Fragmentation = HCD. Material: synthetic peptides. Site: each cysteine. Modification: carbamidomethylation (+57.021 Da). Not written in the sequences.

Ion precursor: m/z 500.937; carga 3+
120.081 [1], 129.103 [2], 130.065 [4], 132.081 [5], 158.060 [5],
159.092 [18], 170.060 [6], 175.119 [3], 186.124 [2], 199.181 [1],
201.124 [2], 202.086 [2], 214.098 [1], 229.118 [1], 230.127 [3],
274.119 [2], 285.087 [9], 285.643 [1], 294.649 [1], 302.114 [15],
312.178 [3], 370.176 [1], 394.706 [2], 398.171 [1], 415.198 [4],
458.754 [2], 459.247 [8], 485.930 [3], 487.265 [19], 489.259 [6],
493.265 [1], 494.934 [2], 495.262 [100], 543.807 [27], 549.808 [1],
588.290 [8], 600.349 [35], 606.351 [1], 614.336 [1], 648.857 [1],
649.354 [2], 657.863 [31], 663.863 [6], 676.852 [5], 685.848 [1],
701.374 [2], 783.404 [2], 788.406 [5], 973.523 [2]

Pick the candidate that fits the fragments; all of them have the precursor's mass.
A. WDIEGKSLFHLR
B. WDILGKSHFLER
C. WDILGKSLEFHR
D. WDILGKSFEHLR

Option C. b and y ion matches: 6 for A, 12 for B, 17 for C and 12 for D.

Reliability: high, 99%
Identified fragments: 175.119 [y1], 312.178 [y2], 459.247 [y3], 230.127 [y3++], 588.290 [y4], 294.649 [y4++], 701.374 [y5], 788.406 [y6], 394.706 [y6++], 458.754 [y7++], 973.523 [y8], 487.265 [y8++], 543.807 [y9++], 600.349 [y10++], 657.863 [y11++], 302.114 [b2], 415.198 [b3], 285.643 [y4-H2O++], 648.857 [y11-H2O++], 649.354 [y11-NH3++], 783.404 [b7-NH3], 274.119 [a2], 494.934 [prec-H2O+++], 495.262 [prec-NH3+++], 186.124 [internal-GK], 201.124 [internal-SL], 229.118 [internal-DI], 120.081 [imm(F)], 159.092 [imm(W)]